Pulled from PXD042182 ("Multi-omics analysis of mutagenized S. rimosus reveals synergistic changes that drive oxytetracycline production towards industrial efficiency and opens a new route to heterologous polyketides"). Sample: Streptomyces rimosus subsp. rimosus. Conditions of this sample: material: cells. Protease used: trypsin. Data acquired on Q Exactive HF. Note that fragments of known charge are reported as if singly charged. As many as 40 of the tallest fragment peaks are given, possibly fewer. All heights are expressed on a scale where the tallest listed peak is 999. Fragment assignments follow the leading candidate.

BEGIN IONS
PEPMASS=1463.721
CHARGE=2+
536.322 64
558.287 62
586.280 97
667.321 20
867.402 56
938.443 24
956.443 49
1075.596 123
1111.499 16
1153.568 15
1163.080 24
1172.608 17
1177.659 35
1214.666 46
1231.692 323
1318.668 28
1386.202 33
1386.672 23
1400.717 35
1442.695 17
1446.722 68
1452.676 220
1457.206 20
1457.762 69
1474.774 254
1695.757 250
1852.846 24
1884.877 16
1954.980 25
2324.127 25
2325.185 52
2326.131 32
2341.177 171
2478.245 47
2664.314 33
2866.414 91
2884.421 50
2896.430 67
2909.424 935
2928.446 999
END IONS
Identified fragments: 667.32: y6, 1075.60: y10, 1231.69: y11 +R, 1474.77: y13 +QD, 2341.18: y22, 2478.25: y23 +H, 2664.31: y24 +W, 586.28: b4, 956.44: b7 +PWS, 1452.68: b13, 1695.76: b15 +QD, 1214.67: y11-NH3, 1457.76: y13-NH3, 2324.13: y22-NH3, 938.44: b7-H2O, 558.29: a4
Sequences that fit:
* YVWHPWSPVGGADQDRPVLVSGQGYR [90%]
Bond coverage: 8 of 25 | Protein: L-Lysine-8-amino-7-oxononanoate aminotransferase (bioK, A0ABY3ZE00) | Taxon: Streptomyces rimosus | Measured neutral mass: 2925.427 Da | Order taken from the database: Y1-V2, P5-S7, P8-D13, Q14-D15, P17-V20, S21-R26